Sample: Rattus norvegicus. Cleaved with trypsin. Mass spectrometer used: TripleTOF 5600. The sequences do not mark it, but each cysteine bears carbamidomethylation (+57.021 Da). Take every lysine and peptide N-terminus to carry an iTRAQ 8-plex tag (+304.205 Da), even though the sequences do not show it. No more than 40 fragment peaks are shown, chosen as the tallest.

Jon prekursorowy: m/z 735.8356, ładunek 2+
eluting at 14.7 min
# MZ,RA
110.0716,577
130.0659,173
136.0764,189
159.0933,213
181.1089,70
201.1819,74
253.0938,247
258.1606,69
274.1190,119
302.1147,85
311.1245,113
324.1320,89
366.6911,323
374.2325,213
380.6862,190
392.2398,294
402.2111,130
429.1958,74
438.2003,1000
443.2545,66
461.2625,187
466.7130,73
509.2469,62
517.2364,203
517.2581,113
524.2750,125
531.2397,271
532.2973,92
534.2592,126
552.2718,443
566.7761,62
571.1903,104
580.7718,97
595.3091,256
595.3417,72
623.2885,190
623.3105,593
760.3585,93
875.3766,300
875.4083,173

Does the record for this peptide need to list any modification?
Modifications to report: none.

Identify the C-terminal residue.
E, that is, glutamate.

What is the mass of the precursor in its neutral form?
1469.657 Da; that is (m/z − 1.00728) times 2.

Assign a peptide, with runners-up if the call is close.
* SCAHDWVYE | near certain, 99%

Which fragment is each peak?
110.0716 -> imm(H); 136.0764 -> imm(Y); 159.0933 -> imm(W); 253.0938 -> internal HD; 311.1245 -> y2; 380.6862 -> b4(2+); 392.2398 -> b1; 429.1958 -> b5-H2O(2+); 438.2003 -> b5(2+); 524.2750 -> a2; 531.2397 -> b6(2+); 534.2592 -> b2-H2O; 552.2718 -> b2; 580.7718 -> b7(2+); 595.3091 -> a3; 623.3105 -> b3; 760.3585 -> b4